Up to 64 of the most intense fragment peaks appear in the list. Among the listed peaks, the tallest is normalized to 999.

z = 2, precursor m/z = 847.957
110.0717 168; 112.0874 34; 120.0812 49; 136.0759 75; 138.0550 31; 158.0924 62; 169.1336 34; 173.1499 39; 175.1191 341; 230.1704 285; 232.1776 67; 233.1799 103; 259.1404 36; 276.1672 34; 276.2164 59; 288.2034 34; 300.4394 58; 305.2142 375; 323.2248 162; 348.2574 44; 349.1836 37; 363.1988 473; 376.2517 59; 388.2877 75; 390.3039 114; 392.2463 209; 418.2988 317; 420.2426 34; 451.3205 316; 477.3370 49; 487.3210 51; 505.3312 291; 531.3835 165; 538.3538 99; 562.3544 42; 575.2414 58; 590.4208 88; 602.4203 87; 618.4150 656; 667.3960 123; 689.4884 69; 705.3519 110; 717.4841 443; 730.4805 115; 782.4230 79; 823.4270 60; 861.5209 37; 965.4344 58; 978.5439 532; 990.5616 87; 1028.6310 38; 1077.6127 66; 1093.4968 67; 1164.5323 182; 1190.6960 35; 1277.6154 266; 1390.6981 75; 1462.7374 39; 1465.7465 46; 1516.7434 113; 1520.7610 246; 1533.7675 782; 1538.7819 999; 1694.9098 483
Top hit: [TMTpro]-LLAQMEINDSTR, confident
Elemental formula: C65[13C]7H124N18[15N]2O24S; Monoisotopic mass: 1693.8994 Da; Protein: Neurobeachin (NBEA, Q8NFP9); Protein's organism: Homo sapiens; Neutral mass: 1693.899 Da
What each peak is: 112.0874 (imm(R-NH3)) | 158.0924 (y1-NH3) | 175.1191 (y1) | 259.1404 (y2-NH3) | 276.1672 (y2) | 305.2142 (whole tag) | 363.1988 (y3) | 390.3039 (a1) | 418.2988 (b1) | 531.3835 (b2) | 575.2414 (y5-NH3) | 602.4203 (b3) | 705.3519 (y6) | 730.4805 (b4) | 861.5209 (b5) | 965.4344 (y8) | 990.5616 (b6) | 1093.4968 (y9) | 1164.5323 (y10) | 1277.6154 (y11) | 1694.9098 (p)

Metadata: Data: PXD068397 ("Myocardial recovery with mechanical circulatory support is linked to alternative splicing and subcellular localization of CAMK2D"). The analysed material came from Homo sapiens. Digestion was done with trypsin. Mass spectrometer: Q Exactive HF-X. Fragments with a clear isotope pattern were recalculated as singly charged ions.